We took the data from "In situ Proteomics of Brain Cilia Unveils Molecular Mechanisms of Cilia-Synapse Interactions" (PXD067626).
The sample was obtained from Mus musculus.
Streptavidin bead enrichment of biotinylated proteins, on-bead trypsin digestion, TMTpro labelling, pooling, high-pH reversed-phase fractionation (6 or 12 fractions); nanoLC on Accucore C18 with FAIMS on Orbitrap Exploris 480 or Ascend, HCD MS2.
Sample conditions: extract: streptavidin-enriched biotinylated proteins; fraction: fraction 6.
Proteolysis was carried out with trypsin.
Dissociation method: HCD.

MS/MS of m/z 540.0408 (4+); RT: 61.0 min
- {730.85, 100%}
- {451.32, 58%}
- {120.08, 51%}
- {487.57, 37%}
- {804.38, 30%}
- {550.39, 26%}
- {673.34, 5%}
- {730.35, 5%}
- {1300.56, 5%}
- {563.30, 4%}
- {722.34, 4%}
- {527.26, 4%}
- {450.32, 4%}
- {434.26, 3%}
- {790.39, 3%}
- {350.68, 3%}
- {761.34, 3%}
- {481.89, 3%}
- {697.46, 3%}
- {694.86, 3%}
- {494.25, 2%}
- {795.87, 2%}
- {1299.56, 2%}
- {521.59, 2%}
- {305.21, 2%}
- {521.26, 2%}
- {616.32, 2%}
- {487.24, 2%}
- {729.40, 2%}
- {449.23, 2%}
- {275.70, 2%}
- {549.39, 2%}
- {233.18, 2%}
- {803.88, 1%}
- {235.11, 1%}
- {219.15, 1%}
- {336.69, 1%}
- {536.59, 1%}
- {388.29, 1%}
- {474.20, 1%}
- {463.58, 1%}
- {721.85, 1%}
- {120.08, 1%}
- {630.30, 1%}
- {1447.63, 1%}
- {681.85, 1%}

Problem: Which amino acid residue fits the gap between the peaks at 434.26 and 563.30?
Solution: Observed difference: 129.04. Matching residue: glutamate (E). Residue mass: 129.04.

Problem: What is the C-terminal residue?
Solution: Lysine [K].

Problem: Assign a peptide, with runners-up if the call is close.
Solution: (tmtpro)-EEHMRPFNDFVK(tmtpro)
Est. probability: 99%
Alternative assignments: none

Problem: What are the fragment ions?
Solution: y1 at 451.32; y2 at 550.39; y2++ at 275.70; y3 at 697.46; y9++ at 729.40; b1 at 434.26; b2 at 563.30; b3++ at 350.68; b5++ at 494.25; b7++ at 616.32; b8++ at 673.34; b8+++ at 449.23; b9++ at 730.85; b9+++ at 487.57; b10++ at 804.38; b10+++ at 536.59; b9-H2O++ at 721.85; b9-NH3++ at 722.34; b10-NH3++ at 795.87; internal-PFND at 474.20; imm F at 120.08; tag ion at 305.21

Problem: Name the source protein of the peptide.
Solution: Neurofibromin (Nf1, Q04690), residues 1460 to 1471.

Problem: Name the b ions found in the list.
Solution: b1, b2, b3, b5, b7, b8, b9 and b10.

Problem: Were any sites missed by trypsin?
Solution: No missed cleavages.

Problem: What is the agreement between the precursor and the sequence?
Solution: Expected m/z 540.0406; deviation +0.3 ppm.